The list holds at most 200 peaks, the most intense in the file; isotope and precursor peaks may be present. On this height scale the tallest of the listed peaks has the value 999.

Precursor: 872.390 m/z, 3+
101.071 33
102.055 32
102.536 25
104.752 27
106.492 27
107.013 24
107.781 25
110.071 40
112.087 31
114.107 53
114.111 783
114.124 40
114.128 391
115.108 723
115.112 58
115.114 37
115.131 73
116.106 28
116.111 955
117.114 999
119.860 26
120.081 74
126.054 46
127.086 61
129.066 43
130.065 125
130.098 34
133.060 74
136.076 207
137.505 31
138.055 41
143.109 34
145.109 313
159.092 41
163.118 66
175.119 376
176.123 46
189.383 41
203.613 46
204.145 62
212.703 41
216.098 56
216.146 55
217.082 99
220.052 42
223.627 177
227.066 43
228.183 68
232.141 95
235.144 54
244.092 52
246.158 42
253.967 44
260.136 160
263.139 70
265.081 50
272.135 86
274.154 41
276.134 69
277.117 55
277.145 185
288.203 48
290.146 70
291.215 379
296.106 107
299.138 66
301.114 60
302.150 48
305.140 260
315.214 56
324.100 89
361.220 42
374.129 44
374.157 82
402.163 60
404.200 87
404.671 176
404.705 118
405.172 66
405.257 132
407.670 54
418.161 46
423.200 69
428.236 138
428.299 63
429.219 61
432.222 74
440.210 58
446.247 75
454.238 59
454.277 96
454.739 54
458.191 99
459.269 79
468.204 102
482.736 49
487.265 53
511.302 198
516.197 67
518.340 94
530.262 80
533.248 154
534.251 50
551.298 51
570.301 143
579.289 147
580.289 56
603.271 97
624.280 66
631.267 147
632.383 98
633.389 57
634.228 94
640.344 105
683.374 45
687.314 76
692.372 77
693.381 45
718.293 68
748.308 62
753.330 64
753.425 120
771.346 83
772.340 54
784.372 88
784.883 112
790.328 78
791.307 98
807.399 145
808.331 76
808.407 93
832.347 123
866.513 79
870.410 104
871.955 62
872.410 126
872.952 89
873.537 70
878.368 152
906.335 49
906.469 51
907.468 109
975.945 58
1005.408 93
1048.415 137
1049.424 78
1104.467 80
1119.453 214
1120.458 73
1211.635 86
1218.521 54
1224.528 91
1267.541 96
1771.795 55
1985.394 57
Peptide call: (+144.10)-C(+57.02)YYSNTDAVIYVVDSC(+57.02)DRDR (confidence 99%)
Explained intensity: 47%
Species: Mus musculus
Residues the ladder does not order: T6-D7, I10-D14, S15-D17
Fragment matches: 112.087 imm. R-NH3; 114.107 reporter ion; 114.111 reporter ion; 115.108 reporter ion; 115.112 reporter ion; 115.114 reporter ion; 116.106 reporter ion; 116.111 reporter ion; 117.114 reporter ion; 136.076 imm. Y; 145.109 cleaved tag; 175.119 y1; 176.123 y1 iso1; 223.627 y3++; 272.135 y2-H2O; 277.145 a1; 290.146 y2; 305.140 b1; 402.163 internal NTDA; 404.671 y6++; 405.172 y6++ iso1; 428.236 y3-H2O; 429.219 y3-NH3; 440.210 a2; 446.247 y3; 468.204 b2; 603.271 a3; 631.267 b3; 718.293 b4; 790.328 y6-H2O; 791.307 y6-NH3; 808.331 y6; 832.347 b5; 906.335 y7-NH3; 1005.408 y8-NH3; 1048.415 b7; 1049.424 b7 iso1; 1104.467 y9-NH3; 1119.453 b8; 1120.458 b8 iso1; 1218.521 b9; 1267.541 y10-NH3

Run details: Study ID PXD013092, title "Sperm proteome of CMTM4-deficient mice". Source species: Mus musculus. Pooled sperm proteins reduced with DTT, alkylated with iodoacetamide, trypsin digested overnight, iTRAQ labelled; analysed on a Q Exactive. Conditions of this sample: material: sperm; itraq mix: Cmtm4 knockout and wild type. Protein cleavage by trypsin. Acquisition was done on Q Exactive.